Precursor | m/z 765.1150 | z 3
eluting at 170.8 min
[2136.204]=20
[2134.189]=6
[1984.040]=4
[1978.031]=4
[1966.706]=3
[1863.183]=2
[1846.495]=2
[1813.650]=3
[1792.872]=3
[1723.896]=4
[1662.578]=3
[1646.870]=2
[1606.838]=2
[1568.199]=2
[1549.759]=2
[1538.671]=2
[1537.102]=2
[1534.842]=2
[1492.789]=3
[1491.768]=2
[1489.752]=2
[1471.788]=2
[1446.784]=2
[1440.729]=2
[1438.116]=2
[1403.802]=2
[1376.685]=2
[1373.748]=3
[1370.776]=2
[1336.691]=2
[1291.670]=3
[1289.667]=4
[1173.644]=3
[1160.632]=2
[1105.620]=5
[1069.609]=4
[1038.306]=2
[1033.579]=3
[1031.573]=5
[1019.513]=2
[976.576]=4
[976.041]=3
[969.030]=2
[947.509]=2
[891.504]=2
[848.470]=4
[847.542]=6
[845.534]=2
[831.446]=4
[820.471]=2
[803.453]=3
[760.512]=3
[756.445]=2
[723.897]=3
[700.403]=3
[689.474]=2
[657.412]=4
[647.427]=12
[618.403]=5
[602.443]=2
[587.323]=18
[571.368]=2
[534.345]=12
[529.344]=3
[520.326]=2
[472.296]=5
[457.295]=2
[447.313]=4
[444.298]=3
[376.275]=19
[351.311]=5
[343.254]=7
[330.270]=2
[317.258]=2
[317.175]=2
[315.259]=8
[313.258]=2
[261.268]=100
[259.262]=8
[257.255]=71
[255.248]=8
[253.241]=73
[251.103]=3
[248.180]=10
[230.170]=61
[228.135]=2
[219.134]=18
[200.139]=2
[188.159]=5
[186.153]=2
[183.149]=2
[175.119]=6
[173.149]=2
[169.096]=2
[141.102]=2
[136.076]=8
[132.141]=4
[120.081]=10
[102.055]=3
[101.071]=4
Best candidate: [TMT6plex]-IEDLMK[TMT6plex]EESILSAK[TMT6plex]
Reliability: almost certain
Modifications: a TMT 6/10/11-plex tag on the N-terminus, a TMT 6/10/11-plex tag on K6 and a TMT 6/10/11-plex tag on K14; Monoisotopic mass: 2292.3219 Da; Precursor error: +0.5 ppm; From protein: Sarcolemmal membrane-associated protein (MGAL_10B075271, A0A8B6FWP6)
Fragment annotation:
376.28	y1
447.31	y2
534.35	y3
647.43	y4
760.51	y5
847.54	y6
976.58	y7
1105.62	y8
976.04	y13++
343.25	b1
472.30	b2
587.32	b3
700.40	b4
831.45	b5
1446.78	b8
723.90	b8++
315.26	a1
444.30	a2
803.45	a5
102.06	Imm-E
230.17	cleaved tag

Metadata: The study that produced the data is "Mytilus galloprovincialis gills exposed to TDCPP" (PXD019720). Material from Mytilus galloprovincialis was analysed. Sample conditions: run type: fraction series; material: gills; mixed conditions: control, solvent control (acetone) and TDCPP 10 µg/L at 7 and 28 days; extract: high pH reversed-phase peptide fraction; fraction: fraction 5. enzyme=trypsin. Instrument used: LTQ Orbitrap Elite.